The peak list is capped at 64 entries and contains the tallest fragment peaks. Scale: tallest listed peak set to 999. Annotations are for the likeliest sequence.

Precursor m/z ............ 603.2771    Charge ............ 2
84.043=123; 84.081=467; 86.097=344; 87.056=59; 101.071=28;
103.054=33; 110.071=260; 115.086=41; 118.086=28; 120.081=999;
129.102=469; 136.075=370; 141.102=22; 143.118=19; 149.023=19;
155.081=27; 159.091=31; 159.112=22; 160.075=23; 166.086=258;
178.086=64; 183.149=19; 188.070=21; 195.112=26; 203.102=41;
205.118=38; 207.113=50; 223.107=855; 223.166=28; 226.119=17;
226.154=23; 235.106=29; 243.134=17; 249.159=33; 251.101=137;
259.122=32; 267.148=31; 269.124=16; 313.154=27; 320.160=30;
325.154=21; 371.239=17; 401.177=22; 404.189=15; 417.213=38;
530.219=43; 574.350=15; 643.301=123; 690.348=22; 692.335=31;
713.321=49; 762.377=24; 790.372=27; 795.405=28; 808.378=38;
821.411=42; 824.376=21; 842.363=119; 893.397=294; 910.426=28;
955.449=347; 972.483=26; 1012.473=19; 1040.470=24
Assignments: 166.086 [y1 +F]; 313.154 [y2 +F]; 713.321 [y5 +RED]; 842.363 [y6 +E]; 955.449 [y7 +L]; 251.101 [b2 +SY]; 893.397 [b7]; 1040.470 [b8 +F]; 223.107 [a2]; 1012.473 [a8]; 243.134 [int(LE)]; 401.177 [int(RED)]; 530.219 [int(ERED)]; 84.043 [imm(E-H2O)]; 86.097 [imm(L/I)]; 120.081 [imm(F)]; 136.075 [imm(Y)]
Peptide: SYLEREDFF, probability 99%
Monoisotopic mass: 1204.5401 Da; Cleavages seen: 5 of 8; Species: Homo sapiens; Precursor neutral mass: 1204.540 Da; Residues the ladder does not order: S1-Y2, R5-D7

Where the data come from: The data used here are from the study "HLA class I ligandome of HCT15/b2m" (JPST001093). The sample was taken from Homo sapiens. Peptides analyzed as is, no protease digest. Mass spectrometer: Q Exactive.